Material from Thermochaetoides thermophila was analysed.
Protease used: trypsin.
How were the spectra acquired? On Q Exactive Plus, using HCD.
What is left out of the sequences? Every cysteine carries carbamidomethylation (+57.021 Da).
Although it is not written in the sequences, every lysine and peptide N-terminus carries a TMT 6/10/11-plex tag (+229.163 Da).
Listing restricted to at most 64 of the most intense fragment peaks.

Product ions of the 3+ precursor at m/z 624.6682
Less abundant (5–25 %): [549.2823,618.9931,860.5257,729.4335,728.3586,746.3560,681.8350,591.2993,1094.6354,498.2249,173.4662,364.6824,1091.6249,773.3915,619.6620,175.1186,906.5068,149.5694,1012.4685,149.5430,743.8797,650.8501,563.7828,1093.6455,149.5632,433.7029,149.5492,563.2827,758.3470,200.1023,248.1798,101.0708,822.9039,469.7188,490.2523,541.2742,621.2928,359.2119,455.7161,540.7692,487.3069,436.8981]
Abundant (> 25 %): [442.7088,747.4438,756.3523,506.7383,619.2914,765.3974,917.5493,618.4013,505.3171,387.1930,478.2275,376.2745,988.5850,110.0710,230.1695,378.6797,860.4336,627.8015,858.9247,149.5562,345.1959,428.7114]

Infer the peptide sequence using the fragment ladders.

The precursor ion (m/z 624.6682, charge 3+) has a neutral mass of 1870.983 Da.

Series: y; read from: C-terminus; start: water plus a proton (19.018):
y1 376.2745: +357.2567 = K(+229.16)
y2 505.3171: +129.0426 = E
y3 618.4013: +113.0842 = L/I
y4 747.4438: +129.0425 = E
y5 860.5257: +113.0819 = L/I
y6 917.5493: +57.0236 = G
y7 988.5850: +71.0357 = A
Difference between MH+ and the last y ion: 883.41 = residues left unassigned

b series, N-terminal residue first, counted from a proton (1.007):
b1 359.2119: +358.2046 = E with the terminal +229.16
b2 490.2523: +131.0404 = M
b3 619.2914: +129.0391 = E
b4 756.3523: +137.0609 = H
b(n) 1012.4685: +256.1162 = tentatively Q + Q

From b 756.3523, y 988.5850 and the neutral mass: 128.06 = Q

The peptide that matches is EMEHQAGIEIEK, with a calculated mass of 1870.986 Da. Telling L from I takes more than these masses.

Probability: 0.99
Fragment matches: y1 +K = 376.2745; y2 +E = 505.3171; y3 +I = 618.4013; y4 +E = 747.4438; y5 +I = 860.5257; y6 +G = 917.5493; y7 +A = 988.5850; b1 +E = 359.2119; b2 +M = 490.2523; b3 +E = 619.2914; b4 +H = 756.3523; b4++ = 378.6797; b5++ +Q = 442.7088; b6++ +A = 478.2275; b7 +G = 1012.4685; b7++ = 506.7383; b8++ +I = 563.2827; b9++ +E = 627.8015; y2-H2O = 487.3069; y4-H2O = 729.4335; b5-H2O++ = 433.7029; b6-NH3++ = 469.7188; b7-NH3++ = 498.2249; a3 = 591.2993; a4 = 728.3586; p-NH3+++ = 618.9931; QA internal = 200.1023; imm(Q) = 101.0708; imm(H) = 110.0710; whole tag = 230.1695; b8++ isotope = 563.7828